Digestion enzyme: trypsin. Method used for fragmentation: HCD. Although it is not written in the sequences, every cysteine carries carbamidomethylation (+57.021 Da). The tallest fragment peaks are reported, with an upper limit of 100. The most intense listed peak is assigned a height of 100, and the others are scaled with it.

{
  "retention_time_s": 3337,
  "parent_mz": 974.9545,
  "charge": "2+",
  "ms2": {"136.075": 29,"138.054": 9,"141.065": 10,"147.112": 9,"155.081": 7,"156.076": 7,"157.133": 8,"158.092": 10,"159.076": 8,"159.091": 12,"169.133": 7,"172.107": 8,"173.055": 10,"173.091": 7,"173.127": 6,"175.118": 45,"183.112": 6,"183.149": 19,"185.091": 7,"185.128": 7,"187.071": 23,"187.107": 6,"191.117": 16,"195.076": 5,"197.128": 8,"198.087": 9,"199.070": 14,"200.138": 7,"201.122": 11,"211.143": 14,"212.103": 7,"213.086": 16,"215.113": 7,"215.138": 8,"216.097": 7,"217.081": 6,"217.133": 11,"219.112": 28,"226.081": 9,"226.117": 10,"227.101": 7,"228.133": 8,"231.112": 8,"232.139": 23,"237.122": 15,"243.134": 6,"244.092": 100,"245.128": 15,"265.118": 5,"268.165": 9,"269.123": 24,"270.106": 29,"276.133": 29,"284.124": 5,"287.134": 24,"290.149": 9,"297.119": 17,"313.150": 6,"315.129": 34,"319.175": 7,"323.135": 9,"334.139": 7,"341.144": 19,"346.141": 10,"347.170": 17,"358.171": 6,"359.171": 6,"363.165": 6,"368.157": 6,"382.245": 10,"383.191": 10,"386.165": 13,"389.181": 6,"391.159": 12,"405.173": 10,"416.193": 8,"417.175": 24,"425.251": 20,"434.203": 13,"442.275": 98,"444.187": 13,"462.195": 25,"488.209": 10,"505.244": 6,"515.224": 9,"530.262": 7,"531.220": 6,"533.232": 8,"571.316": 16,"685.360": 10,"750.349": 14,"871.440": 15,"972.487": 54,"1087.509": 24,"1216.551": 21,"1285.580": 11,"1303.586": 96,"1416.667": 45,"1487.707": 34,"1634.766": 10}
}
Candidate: ADGAFAISEDTWNEPIGR (confidence 50%) or ADGAFAISEDTWNEPLGR (confidence 50%)
These differ only by I and L, which have the same mass.
Measured neutral mass: 1947.894 Da
Labelled peaks for the first candidate: internal AI-CO 157.133 | y1-NH3 158.092 | a2 159.076 | immonium W 159.091 | internal DG 173.055 | internal IS-CO 173.127 | y1 175.118 | internal IS-H2O 183.112 | internal PI-CO 183.149 | internal AI 185.128 | b2 187.071 | internal AF-CO 191.117 | internal SE-H2O 199.070 | internal IS 201.122 | internal PI 211.143 | y2-NH3 215.113 | a3 216.097 | internal SE 217.081 | internal AF 219.112 | b3-H2O 226.081 | internal EP 227.101 | y2 232.139 | b3 244.092 | internal PIG 268.165 | internal GAF 276.133 | a4 287.134 | internal AFA 290.149 | b4-H2O 297.119 | b4 315.129 | internal NEP-H2O 323.135 | internal NEP 341.144 | internal GAFA 347.170 | internal DGAF 391.159 | y4-NH3 425.251 | a5 434.203 | y4 442.275 | b5-H2O 444.187 | b5 462.195 | b6-H2O 515.224 | internal TWNE 531.220 | b6 533.232 | y5 571.316 | y6 685.360 | y7 871.440 | y8 972.487 | y9 1087.509 | y10 1216.551 | y11-H2O 1285.580 | y11 1303.586 | y12 1416.667 | y13 1487.707 | y14 1634.766